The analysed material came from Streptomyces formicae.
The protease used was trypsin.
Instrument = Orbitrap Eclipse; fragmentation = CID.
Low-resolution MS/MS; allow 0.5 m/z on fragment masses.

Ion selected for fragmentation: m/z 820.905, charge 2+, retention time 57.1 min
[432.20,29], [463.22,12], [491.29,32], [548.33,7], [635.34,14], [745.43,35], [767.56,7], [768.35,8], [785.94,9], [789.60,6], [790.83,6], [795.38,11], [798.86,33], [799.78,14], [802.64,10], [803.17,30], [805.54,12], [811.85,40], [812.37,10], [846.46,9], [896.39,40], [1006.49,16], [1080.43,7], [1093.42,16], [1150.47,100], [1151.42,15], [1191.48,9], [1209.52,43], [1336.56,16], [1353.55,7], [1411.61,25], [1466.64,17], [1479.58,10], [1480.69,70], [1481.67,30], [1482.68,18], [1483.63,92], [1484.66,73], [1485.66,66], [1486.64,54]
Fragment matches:
1150.47 → y11
1209.52 → b8
811.85 → p-H2O++
896.39 → b5
745.43 → y7
491.29 → b1
432.20 → y4
1466.64 → b11
1336.56 → b10-NH3
1006.49 → y9
1093.42 → y10
1151.42 → y11 iso1
635.34 → b3
463.22 → a1
795.38 → b4
1191.48 → b8-H2O
846.46 → y8
1353.55 → b10
1080.43 → b7
548.33 → b2
Best hit: (tmtpro)-WGSC(cam)TPSEGSIR
Assignment confidence: 99%
Close rivals: none
Mods: a TMTpro tag on the N-terminus and carbamidomethylation on C4
Elemental formula: C63[13C]7H110N18[15N]2O23S
Calculated monoisotopic mass: 1639.7949 Da
Cleavages seen: 9 of 11
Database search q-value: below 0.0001
Protein: Putative metal-dependent hydrolase (KY5_5315, A0A291QFU6)
Position in protein: 62-73
Species: Streptomyces formicae
Stretches of unproven order: P6-S7, G9-S10